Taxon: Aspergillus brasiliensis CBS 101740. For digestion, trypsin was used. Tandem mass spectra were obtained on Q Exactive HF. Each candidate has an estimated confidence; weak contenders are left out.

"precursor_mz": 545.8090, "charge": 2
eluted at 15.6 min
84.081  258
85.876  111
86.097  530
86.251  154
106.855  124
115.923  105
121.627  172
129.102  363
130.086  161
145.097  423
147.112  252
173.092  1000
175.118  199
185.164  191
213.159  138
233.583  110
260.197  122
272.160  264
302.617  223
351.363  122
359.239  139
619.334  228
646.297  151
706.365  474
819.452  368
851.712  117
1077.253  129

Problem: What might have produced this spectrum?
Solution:
1) TAVLSTTAQAK | 0.99

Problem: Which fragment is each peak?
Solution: y1 147.112 | y6 619.334 | y7 706.365 | y8 819.452 | b2 173.092 | b3 272.160 | y1-H2O 129.102 | y1-NH3 130.086 | a2 145.097 | internal VL-CO 185.164 | internal VL 213.159 | imm(K-NH3) 84.081 | imm(L/I) 86.097

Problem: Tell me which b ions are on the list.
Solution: b2 and b3.

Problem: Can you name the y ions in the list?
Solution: y1, y6, y7 and y8.